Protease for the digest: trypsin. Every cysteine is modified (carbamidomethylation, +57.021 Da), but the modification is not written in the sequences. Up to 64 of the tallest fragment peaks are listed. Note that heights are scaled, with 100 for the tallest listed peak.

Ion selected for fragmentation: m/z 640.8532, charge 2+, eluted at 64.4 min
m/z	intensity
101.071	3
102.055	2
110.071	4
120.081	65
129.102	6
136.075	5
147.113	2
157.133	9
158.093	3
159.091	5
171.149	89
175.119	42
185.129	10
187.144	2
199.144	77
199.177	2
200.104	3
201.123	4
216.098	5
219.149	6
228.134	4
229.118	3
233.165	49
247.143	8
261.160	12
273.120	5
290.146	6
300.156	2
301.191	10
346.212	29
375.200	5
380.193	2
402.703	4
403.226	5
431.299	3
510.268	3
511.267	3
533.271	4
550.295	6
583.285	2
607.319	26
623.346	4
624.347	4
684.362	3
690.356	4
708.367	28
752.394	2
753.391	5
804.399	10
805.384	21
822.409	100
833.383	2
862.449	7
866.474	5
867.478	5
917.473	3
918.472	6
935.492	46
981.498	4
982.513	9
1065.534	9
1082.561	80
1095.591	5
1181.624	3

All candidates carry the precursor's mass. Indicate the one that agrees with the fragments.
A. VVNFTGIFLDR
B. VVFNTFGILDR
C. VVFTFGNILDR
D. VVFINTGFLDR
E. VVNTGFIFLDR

VVFINTGFLDR, labeled D. Counting the matched b and y ions gives 7 for A, 9 for B, 8 for C, 12 for D and 8 for E.

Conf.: 0.99
Peak identities: y1 = 175.119, y2 = 290.146, y3 = 403.226, y4 = 550.295, y5 = 607.319, y6 = 708.367, y7 = 822.409, y8 = 935.492, y9 = 1082.561, y10 = 1181.624, b2 = 199.144, b3 = 346.212, y1-NH3 = 158.093, y2-NH3 = 273.120, y4-NH3 = 533.271, y6-H2O = 690.356, y7-H2O = 804.399, y7-NH3 = 805.384, y7-H2O++ = 402.703, y8-NH3 = 918.472, y9-NH3 = 1065.534, a2 = 171.149, LD-CO internal = 201.123, NT internal = 216.098, VF-CO internal = 219.149, IN internal = 228.134, LD internal = 229.118, FI-CO internal = 233.165, VF internal = 247.143, FI internal = 261.160, FIN internal = 375.200, imm(F) = 120.081